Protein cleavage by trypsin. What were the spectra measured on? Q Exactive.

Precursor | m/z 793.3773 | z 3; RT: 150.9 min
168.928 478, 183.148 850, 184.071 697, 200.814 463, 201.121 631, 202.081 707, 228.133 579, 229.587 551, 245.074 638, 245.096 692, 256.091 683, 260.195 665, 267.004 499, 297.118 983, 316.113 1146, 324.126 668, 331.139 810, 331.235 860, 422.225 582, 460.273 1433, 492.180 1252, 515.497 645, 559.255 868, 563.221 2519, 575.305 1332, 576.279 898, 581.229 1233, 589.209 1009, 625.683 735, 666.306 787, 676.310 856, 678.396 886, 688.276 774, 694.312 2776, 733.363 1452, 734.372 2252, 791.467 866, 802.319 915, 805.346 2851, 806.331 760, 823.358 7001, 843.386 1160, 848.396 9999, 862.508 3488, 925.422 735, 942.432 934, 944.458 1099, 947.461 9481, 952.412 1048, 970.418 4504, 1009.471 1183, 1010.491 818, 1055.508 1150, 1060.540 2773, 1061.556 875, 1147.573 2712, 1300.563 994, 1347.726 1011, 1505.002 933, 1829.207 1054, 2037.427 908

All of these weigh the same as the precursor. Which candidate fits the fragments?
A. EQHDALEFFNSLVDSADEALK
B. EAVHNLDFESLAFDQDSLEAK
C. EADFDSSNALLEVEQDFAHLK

The answer is A. Count of matched b and y ions: 14 for A, 1 for B and 2 for C.

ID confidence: 0.99
Assignments:
ion	m/z
y8	848.40
y9	947.46
b7	823.36
b8	970.42
b7-H2O	805.35
b6	694.31
y10	1060.54
y11	1147.57
b5-H2O	563.22
y7	733.36
y4	460.27
y5	575.31
b4-H2O	492.18
b5	581.23
internal-ADE	316.11
b8-H2O	952.41
b11-H2O	1300.56
a8	942.43
b9^2+	559.26
y3	331.24
b6-H2O	676.31
b7-NH3	806.33
internal-NS	202.08
internal-NS-H2O	184.07
internal-HDA	324.13
y2	260.20
internal-DE	245.07
internal-SL	201.12